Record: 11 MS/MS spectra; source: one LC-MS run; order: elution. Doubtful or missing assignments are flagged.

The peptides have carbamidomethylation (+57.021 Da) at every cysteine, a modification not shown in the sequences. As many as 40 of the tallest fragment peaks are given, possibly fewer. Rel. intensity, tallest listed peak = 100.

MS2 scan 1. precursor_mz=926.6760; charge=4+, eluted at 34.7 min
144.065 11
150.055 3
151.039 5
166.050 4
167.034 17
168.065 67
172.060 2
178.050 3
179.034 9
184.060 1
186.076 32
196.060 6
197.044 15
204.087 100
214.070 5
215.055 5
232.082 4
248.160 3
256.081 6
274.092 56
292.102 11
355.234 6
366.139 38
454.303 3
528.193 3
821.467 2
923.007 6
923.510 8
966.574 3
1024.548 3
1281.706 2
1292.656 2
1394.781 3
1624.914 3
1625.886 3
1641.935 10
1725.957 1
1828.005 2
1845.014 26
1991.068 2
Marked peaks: HexNAc fragment oxonium at 144.065; HexNAc-2H2O oxonium at 168.065; HexNAc-H2O oxonium at 186.076; HexNAc oxonium at 204.087; y2+ at 248.160; NeuAc-H2O oxonium at 274.092; NeuAc oxonium at 292.102; b3+ at 355.234; HexHexNAc oxonium at 366.139; b4+ at 454.303; Hex2HexNAc oxonium at 528.193; Y0++ at 821.467; Y1++ at 923.007; Y1++ isotope at 923.510; b8+ at 966.574; Y2++ at 1024.548; b11+ at 1281.706; b12+ at 1394.781; Y0+ at 1641.935; Y1+ at 1845.014; Y1+Fuc+ at 1991.068
Putative IDs:
1) LLQVVYLHSNN(HexNAc4Hex5Fuc1NeuAc1)ITK selected as M+2 0.90
Mods: an N-glycan of composition HexNAc4Hex5Fuc1NeuAc1 on N11
Formula: C154H253N25O78
Matched intensity: 80%

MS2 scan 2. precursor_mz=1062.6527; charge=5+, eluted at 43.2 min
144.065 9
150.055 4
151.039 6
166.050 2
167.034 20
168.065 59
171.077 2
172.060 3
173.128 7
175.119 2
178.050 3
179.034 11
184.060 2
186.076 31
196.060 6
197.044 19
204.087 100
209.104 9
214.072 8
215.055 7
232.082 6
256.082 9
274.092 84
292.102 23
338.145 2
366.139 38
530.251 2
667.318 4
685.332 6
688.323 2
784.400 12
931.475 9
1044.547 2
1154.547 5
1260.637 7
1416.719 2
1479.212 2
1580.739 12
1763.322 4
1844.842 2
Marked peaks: HexNAc fragment oxonium at 144.065; HexNAc-2H2O oxonium at 168.065; y1+ at 175.119; HexNAc-H2O oxonium at 186.076; HexNAc oxonium at 204.087; b2+ at 209.104; NeuAc-H2O oxonium at 274.092; NeuAc oxonium at 292.102; b3+ at 338.145; HexHexNAc oxonium at 366.139; y4+ at 530.251; b6-H2O+ at 667.318; b6+ at 685.332; y6+ at 688.323; b7+ at 784.400; b8+ at 931.475; b9+ at 1044.547; y10+ at 1154.547; b11+ at 1260.637; b13+ at 1416.719; Y0++ at 1479.212; Y1++ at 1580.739; Y3++ at 1763.322
Putative IDs:
1) HAELSFVFLTDGVTGNDSLHESAHSMR with an N-glycan of about 2352 Da, composition not settled 0.90

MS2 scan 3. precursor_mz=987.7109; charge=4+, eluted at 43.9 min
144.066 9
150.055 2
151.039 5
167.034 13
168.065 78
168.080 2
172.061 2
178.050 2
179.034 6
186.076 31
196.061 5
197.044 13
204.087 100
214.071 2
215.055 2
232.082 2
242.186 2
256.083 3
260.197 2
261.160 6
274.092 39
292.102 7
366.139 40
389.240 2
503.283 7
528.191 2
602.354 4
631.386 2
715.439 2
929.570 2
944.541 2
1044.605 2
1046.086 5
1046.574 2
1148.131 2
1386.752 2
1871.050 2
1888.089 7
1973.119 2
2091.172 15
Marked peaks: HexNAc fragment oxonium at 144.066; HexNAc-2H2O oxonium at 168.065; HexNAc-H2O oxonium at 186.076; HexNAc oxonium at 204.087; y2-H2O+ at 242.186; y2+ at 260.197; b2+ at 261.160; NeuAc-H2O oxonium at 274.092; NeuAc oxonium at 292.102; HexHexNAc oxonium at 366.139; y3+ at 389.240; y4+ at 503.283; Hex2HexNAc oxonium at 528.191; y5+ at 602.354; b5+ at 631.386; y6+ at 715.439; y8+ at 929.570; Y0++ at 944.541; y9+ at 1044.605; Y1++ at 1046.086; y12+ at 1386.752; Y0+ at 1888.089; Y1+ at 2091.172
Putative IDs:
1) IFLKEVNDTLLVNELK, glycosylated (about 2060 Da of glycan, composition uncertain) 0.90

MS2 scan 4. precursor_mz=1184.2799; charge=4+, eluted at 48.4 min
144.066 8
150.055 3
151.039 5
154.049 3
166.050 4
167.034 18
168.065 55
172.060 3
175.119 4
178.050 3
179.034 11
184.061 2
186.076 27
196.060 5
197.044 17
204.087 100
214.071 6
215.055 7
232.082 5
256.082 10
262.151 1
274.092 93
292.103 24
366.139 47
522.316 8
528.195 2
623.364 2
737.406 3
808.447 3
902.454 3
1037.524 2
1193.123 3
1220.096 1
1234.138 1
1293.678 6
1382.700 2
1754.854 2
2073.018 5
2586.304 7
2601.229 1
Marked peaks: no ion series assigned
Putative IDs: no confident match

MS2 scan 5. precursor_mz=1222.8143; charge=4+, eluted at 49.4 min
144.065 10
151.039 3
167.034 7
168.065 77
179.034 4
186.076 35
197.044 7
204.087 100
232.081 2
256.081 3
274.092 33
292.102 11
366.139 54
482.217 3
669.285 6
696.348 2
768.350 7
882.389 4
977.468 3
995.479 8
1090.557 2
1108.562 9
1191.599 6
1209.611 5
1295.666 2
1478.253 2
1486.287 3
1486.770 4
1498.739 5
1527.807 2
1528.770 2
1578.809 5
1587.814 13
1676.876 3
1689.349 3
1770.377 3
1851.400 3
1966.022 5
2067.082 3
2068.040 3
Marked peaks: HexNAc fragment oxonium at 144.065; HexNAc-2H2O oxonium at 168.065; HexNAc-H2O oxonium at 186.076; HexNAc oxonium at 204.087; HexHexNAc oxonium at 366.139; y3+ at 482.217; b6+ at 669.285; y5+ at 696.348; b7+ at 768.350; b8+ at 882.389; b9-H2O+ at 977.468; b9+ at 995.479; b10-H2O+ at 1090.557; b10+ at 1108.562; b11-H2O+ at 1191.599; b11+ at 1209.611; y10+ at 1295.666; Y1++ at 1587.814; b15+ at 1676.876; Y2++ at 1689.349; Y3++ at 1770.377; Y4++ at 1851.400
Putative IDs:
1) ESVTDHVNLITPLEKPLQNFTLCFR, glycosylated (about 1915 Da of glycan, composition uncertain), taking the precursor as the M+2 isotope peak 0.90

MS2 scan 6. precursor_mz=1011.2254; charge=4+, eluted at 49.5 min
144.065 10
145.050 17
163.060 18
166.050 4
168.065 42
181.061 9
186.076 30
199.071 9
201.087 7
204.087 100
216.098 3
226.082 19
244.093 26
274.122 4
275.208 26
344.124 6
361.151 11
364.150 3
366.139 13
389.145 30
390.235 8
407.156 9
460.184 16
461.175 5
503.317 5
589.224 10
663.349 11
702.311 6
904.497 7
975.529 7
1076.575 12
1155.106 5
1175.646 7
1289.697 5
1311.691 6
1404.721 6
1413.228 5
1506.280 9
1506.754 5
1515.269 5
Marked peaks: no ion series assigned
Putative IDs: none found

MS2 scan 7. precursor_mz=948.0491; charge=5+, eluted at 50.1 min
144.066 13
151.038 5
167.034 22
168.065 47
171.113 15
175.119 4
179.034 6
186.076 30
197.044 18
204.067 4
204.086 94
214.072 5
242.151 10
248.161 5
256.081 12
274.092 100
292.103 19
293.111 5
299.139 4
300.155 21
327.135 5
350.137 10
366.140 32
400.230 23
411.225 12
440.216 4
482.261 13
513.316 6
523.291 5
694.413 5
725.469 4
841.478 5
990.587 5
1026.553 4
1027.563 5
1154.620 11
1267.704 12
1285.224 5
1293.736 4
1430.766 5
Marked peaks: no ion series assigned
Putative IDs: no peptide assigned

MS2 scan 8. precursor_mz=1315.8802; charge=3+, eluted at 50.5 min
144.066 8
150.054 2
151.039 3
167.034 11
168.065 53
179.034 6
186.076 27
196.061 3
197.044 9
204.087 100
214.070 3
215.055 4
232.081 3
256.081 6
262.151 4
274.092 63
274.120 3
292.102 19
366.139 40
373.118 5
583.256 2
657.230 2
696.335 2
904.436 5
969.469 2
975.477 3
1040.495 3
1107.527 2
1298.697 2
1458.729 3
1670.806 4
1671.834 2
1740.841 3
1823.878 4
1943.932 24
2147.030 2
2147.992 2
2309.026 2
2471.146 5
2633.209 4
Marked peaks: HexNAc fragment oxonium at 144.066; HexNAc-2H2O oxonium at 168.065; HexNAc-H2O oxonium at 186.076; HexNAc oxonium at 204.087; y2+ at 262.151; NeuAc-H2O oxonium at 274.092; b2+ at 274.120; NeuAc oxonium at 292.102; HexHexNAc oxonium at 366.139; internal-CPD at 373.118; internal-PDCPL at 583.256; HexHexNAcNeuAc oxonium at 657.230; internal-PDCPLL at 696.335; b8+ at 969.469; b9+ at 1040.495; Y0+ at 1740.841; Y1+ at 1943.932; Y2+ at 2147.030; Y3+ at 2309.026; Y4+ at 2471.146; Y5+ at 2633.209
Putative IDs:
1) LCPDCPLLAPLN(HexNAc4Hex5NeuAc2)DSR 0.90
Mods: an N-glycan of composition HexNAc4Hex5NeuAc2 on N12
Formula: C157H257N27O85S2
Matched intensity: 83%

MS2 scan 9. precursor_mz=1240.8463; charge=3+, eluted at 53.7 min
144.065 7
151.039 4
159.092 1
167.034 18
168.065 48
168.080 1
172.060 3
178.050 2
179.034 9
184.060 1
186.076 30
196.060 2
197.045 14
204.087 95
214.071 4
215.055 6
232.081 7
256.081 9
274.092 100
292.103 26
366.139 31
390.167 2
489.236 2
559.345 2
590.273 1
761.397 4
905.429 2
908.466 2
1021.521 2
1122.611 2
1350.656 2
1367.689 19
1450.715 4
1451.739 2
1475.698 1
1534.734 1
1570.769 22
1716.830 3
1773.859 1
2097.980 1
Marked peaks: HexNAc fragment oxonium at 144.065; HexNAc-2H2O oxonium at 168.065; HexNAc-H2O oxonium at 186.076; HexNAc oxonium at 204.087; NeuAc-H2O oxonium at 274.092; NeuAc oxonium at 292.103; HexHexNAc oxonium at 366.139; y5+ at 559.345; b5-NH3+ at 590.273; y7+ at 761.397; y8+ at 908.466; b9+ at 1021.521; y10+ at 1122.611; Y0+ at 1367.689; Y1+ at 1570.769; Y1+Fuc+ at 1716.830; Y2+ at 1773.859; Y4+ at 2097.980
Putative IDs:
1) N(HexNAc4Hex5Fuc1NeuAc2)MTLFSDLVAEK selected as M+2 0.90
Mods: an N-glycan of composition HexNAc4Hex5Fuc1NeuAc2 on N1
Formula: C150H244N20O85S
Matched intensity: 80%

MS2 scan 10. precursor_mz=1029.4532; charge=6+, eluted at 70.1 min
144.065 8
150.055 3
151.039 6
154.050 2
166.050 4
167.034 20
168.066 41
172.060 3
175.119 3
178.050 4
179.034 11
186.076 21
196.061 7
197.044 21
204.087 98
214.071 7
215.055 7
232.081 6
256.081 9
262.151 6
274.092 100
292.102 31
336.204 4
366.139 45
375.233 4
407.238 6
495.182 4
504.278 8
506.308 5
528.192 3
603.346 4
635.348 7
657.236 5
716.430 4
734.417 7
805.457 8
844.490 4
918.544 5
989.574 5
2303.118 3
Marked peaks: no ion series assigned
Putative IDs: no reliable match

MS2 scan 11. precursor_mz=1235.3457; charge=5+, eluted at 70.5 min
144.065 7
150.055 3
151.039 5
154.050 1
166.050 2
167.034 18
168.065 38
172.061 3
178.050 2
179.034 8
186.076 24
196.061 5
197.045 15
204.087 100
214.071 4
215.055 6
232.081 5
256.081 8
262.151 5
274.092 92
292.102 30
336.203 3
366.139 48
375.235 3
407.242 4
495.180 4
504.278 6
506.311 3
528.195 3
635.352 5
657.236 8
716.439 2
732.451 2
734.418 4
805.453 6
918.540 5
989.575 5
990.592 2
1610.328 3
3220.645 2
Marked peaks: no ion series assigned
Putative IDs: no peptide assigned

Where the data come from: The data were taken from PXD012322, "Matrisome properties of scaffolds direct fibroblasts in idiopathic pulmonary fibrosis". This sample is of Homo sapiens origin. The sample: clinical group: healthy. Proteins were proteolysed with trypsin. Recorded with HCD fragmentation (instrument: Q Exactive).